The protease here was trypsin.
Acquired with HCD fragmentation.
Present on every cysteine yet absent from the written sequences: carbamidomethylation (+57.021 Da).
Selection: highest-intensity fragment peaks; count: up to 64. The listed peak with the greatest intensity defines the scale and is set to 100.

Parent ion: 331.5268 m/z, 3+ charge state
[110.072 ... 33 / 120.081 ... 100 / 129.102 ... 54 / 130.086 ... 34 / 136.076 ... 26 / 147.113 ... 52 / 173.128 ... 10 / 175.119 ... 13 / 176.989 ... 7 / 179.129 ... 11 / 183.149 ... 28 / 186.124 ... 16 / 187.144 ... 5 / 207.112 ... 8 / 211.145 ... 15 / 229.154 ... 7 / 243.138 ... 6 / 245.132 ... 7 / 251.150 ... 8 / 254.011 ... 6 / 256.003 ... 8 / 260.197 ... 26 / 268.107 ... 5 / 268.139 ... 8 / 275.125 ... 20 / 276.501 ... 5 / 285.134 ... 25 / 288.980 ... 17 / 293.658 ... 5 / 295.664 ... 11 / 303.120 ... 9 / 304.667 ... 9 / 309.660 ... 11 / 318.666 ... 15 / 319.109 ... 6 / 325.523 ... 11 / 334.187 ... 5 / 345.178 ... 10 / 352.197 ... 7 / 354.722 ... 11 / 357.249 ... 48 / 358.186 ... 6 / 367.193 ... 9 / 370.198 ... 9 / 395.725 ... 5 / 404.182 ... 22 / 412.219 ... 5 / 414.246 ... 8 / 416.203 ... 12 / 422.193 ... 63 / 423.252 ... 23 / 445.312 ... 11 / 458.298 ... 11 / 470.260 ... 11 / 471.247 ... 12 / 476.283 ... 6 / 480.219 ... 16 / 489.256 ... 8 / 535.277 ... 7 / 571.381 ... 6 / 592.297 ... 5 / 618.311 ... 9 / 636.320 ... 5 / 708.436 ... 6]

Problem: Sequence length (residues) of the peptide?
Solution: Residues: 8.

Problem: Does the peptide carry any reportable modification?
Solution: Nope.

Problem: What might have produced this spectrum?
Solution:
#1 FHHLTPLK | secure, 99%

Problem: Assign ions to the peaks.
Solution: 147.113 (y1 +K), 260.197 (y2 +L), 357.249 (y3 +P), 179.129 (y3²⁺), 458.298 (y4 +T), 571.381 (y5 +L), 708.436 (y6 +H), 354.722 (y6²⁺), 423.252 (y7²⁺ +H), 285.134 (b2 +FH), 422.193 (b3 +H), 535.277 (b4 +L), 268.139 (b4²⁺), 636.320 (b5 +T), 318.666 (b5²⁺), 367.193 (b6²⁺ +P), 129.102 (y1-H2O), 130.086 (y1-NH3), 414.246 (y7-H2O²⁺), 404.182 (b3-H2O), 618.311 (b5-H2O), 309.660 (b5-H2O²⁺), 358.186 (b6-H2O²⁺), 325.523 (p-H2O³⁺), 183.149 (internal PL-CO), 211.145 (internal PL), 251.150 (internal HL), 275.125 (internal HH), 334.187 (internal HLT-H2O), 352.197 (internal HLT), 489.256 (internal HHLT), 110.072 (Imm-H), 120.081 (Imm-F)

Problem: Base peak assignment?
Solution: Peak at m/z 120.081, assigned Imm-F: the immonium ion of phenylalanine.